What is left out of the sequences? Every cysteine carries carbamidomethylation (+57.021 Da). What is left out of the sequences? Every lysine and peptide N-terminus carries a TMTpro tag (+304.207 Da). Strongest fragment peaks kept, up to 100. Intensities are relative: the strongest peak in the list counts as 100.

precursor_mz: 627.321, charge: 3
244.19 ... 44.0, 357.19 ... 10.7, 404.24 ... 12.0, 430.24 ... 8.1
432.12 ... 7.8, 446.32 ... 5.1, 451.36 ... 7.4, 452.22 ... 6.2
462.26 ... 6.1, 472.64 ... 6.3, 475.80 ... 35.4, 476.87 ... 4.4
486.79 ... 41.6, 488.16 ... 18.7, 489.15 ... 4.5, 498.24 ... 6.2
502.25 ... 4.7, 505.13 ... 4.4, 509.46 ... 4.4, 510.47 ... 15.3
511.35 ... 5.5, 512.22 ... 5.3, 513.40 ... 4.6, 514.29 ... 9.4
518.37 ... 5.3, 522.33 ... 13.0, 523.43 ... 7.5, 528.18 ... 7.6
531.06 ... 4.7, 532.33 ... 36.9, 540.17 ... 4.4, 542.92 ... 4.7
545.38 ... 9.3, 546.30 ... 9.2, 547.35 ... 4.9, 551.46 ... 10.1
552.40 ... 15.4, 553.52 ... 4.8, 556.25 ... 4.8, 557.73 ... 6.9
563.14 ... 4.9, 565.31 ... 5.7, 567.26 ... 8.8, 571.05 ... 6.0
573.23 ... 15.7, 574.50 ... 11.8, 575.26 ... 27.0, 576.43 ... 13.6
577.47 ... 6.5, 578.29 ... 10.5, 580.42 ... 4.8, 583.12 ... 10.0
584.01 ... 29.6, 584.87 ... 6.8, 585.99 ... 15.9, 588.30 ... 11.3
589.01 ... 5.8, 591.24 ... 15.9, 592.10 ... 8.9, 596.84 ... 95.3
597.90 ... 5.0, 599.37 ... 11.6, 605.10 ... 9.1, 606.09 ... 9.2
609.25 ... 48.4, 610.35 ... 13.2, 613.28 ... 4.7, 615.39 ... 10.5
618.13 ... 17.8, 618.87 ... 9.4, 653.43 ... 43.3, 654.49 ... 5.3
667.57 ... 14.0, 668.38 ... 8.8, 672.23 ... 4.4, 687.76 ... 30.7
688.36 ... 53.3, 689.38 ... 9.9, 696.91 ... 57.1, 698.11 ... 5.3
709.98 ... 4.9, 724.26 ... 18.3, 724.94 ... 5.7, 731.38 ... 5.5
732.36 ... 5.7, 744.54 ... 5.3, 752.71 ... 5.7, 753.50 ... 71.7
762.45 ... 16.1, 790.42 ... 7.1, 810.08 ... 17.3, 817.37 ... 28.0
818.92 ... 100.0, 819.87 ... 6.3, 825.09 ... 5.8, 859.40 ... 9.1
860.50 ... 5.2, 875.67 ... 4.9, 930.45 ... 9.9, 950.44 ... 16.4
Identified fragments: {"244.19": "y2 +PQ", "357.19": "y3 +L", "488.16": "y4 +M", "575.26": "y5 +S", "688.36": "y6 +L", "817.37": "y7 +E", "930.45": "y8 +L", "790.42": "b4", "950.44": "b5 +C", "532.33": "b6++ +L", "596.84": "b7++ +E", "653.43": "b8++ +L", "696.91": "b9++ +S", "818.92": "b11++ +ML", "687.76": "b9-H2O++", "753.50": "b10-H2O++", "810.08": "b11-H2O++", "762.45": "b10++ or a4", "489.15": "y4 iso1", "576.43": "y5 iso1", "689.38": "y6 iso1"}
ID: LEENCLELSMLPQ
Estimated confidence: 90%
Modified residues: only the fixed ones
Explained intensity: 49%
Cleavages seen: 8 of 12
From protein: Leucine-rich repeat-containing protein 57 (LRRC57, Q8N9N7)
Location: 183-195
Taxon: Homo sapiens
Measured neutral mass: 1878.941 Da
Cleavage: one end was not made by the enzyme
Stretches of unproven order: L1-N4, P12-Q13

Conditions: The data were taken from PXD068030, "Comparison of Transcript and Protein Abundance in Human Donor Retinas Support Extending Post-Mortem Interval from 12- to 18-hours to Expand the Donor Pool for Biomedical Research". The origin of the sample is Homo sapiens. Sample conditions: material: retina (macular punch inferior to fovea); mixed in multiplex: post-mortem interval 12 h and 18 h, 7 donors; fraction: high pH fraction 21% acetonitrile. Cleavage enzyme: trypsin. Which instrument and fragmentation? Orbitrap Eclipse and CID. Fragment tolerance: 0.5 m/z.